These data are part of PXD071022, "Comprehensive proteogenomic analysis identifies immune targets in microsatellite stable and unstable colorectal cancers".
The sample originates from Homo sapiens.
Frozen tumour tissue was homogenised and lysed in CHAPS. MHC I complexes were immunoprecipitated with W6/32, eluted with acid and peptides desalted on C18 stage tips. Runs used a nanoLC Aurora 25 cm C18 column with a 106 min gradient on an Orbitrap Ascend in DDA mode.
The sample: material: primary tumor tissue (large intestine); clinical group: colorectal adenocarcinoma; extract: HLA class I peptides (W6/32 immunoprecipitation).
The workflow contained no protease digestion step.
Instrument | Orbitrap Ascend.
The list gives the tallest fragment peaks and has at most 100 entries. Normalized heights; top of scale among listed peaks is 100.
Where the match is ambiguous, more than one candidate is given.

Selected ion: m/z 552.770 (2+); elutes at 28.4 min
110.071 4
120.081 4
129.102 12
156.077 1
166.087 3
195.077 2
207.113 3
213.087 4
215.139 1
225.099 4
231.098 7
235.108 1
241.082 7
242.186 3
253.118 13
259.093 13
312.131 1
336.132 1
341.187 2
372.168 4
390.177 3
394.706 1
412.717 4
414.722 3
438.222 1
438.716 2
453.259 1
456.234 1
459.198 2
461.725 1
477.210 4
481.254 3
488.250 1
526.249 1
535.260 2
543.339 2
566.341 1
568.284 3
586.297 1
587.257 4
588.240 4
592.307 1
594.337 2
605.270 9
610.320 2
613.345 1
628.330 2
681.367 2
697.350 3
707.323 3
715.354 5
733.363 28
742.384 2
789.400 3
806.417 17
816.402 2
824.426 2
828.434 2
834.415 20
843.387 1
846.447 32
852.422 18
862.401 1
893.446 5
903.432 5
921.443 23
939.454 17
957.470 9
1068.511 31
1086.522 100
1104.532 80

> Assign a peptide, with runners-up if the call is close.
{"EEIKQSHSF": "99%"}

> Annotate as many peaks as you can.
110.07 -> imm(H); 120.08 -> imm(F); 166.09 -> y1; 225.10 -> SH internal; 231.10 -> a2; 235.11 -> y2-H2O; 241.08 -> b2-H2O; 242.19 -> IK internal; 253.12 -> y2; 259.09 -> b2; 312.13 -> SHS internal; 372.17 -> y3-H2O; 390.18 -> y3; 414.72 -> y7-H2O^2+; 459.20 -> y4-H2O; 477.21 -> y4; 481.25 -> KQSH internal; 488.25 -> y8^2+; 587.26 -> y5-H2O; 588.24 -> y5-NH3; 605.27 -> y5; 610.32 -> b5-H2O; 628.33 -> b5; 697.35 -> b6-H2O; 733.36 -> y6; 824.43 -> a7; 828.43 -> y7-H2O; 834.42 -> b7-H2O; 846.45 -> y7; 852.42 -> b7; 921.44 -> b8-H2O; 939.45 -> b8; 1104.53 -> precursor

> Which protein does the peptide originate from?
Histone-lysine N-methyltransferase SETD2 (SETD2, Q9BYW2), residues 580 to 588.

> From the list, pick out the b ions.
b2, b5, b7 and b8.

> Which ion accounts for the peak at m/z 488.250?
m/z 488.250 is y8^2+: the last 8 residues (EIKQSHSF), charge 2+.

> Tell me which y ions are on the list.
y1, y2, y3, y4, y5, y6, y7 and y8.